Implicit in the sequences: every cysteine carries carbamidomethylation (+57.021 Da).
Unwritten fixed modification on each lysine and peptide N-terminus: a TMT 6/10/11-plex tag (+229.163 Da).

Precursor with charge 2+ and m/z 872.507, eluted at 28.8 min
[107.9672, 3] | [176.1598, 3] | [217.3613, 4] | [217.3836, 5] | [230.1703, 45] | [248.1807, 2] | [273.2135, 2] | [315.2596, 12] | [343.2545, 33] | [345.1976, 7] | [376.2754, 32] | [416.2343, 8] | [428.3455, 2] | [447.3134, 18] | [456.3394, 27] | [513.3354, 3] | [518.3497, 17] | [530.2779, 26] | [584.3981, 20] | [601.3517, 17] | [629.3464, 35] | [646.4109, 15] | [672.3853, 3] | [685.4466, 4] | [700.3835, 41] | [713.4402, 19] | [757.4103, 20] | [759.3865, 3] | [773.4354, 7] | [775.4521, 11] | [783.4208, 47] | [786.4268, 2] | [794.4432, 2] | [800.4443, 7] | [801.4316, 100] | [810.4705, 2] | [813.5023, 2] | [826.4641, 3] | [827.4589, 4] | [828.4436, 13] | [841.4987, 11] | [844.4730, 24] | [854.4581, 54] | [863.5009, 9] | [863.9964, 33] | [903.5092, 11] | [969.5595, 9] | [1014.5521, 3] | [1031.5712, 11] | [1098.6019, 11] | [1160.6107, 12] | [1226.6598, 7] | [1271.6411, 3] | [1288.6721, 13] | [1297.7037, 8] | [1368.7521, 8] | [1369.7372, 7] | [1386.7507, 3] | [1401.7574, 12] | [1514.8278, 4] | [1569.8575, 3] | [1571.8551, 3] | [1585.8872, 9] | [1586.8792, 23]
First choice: LLQEQQEQAAK (99%)
Modifications: only the fixed ones; Explained intensity: 44%; Protein match: Golgin B1 (Golgb1, G3V6A8); Neutral mass: 1742.999 Da; Stretches of unproven order: none
Marked peaks: tag ion at 230.1703; b1 at 343.2545; prec-NH3(2+) at 863.9964; y1 at 376.2754; b2 at 456.3394; b3 at 584.3981; b4 at 713.4402; y2 at 447.3134; y3 at 518.3497; y4 at 646.4109; y9 at 1288.6721; y8 at 1160.6107; a1 at 315.2596; y10 at 1401.7574; y5 at 775.4521; y6 at 903.5092; b7 at 1098.6019; b5 at 841.4987; y7 at 1031.5712; b6 at 969.5595; prec-H2O(2+) at 863.5009; b9 at 1297.7037; b8 at 1226.6598; a4 at 685.4466; y7-NH3 at 1014.5521; y9-NH3 at 1271.6411; a2 at 428.3455; a5 at 813.5023

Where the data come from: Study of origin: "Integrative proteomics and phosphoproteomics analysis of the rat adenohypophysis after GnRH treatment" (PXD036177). The material is from Rattus norvegicus. Recorded for this sample: material: adenohypophysis; multiplexed conditions: negative control and GnRH (gonadorelin) treated. The digesting enzyme was trypsin. MS/MS on Q Exactive HF, fragmentation by HCD.